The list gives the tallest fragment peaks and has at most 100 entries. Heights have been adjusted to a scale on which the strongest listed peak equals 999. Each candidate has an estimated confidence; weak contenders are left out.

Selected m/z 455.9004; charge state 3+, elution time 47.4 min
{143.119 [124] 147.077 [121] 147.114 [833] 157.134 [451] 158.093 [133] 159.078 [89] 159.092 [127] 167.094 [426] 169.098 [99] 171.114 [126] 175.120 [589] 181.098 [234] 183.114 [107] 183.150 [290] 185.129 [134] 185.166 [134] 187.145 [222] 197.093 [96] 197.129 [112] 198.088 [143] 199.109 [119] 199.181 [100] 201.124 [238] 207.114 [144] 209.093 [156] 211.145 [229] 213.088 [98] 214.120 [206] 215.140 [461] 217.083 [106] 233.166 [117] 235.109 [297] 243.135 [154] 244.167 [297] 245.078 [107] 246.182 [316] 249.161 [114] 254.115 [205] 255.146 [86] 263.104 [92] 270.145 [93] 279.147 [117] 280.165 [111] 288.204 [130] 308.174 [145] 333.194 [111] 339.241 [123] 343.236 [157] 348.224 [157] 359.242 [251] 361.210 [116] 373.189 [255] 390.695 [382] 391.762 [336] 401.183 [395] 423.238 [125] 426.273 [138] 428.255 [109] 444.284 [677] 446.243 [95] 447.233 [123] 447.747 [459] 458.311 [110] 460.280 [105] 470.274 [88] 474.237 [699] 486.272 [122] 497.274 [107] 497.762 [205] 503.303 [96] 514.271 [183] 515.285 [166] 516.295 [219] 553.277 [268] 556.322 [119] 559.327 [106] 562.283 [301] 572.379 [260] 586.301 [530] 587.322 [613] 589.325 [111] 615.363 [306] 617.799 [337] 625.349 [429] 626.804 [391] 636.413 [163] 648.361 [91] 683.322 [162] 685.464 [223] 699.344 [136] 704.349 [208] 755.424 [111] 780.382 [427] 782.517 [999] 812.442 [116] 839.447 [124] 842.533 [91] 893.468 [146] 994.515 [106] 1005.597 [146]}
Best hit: LEETLH[Carbamidomethyl]YTFR
Estimated confidence: 75%
Ion assignments: y1 at 175.120; a2 at 215.140; y9 2+ at 626.804; b6 2+ at 390.695; y9-H2O 2+ at 617.799; y8 2+ at 562.283; y8-H2O 2+ at 553.277; y7 2+ at 497.762; b2 at 243.135; y6 at 893.468; y1-NH3 at 158.093; y3 at 423.238; y6 2+ at 447.233; y7 at 994.515

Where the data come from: Proteins were proteolysed with trypsin. The instrument was Orbitrap Fusion, and the fragmentation method was HCD.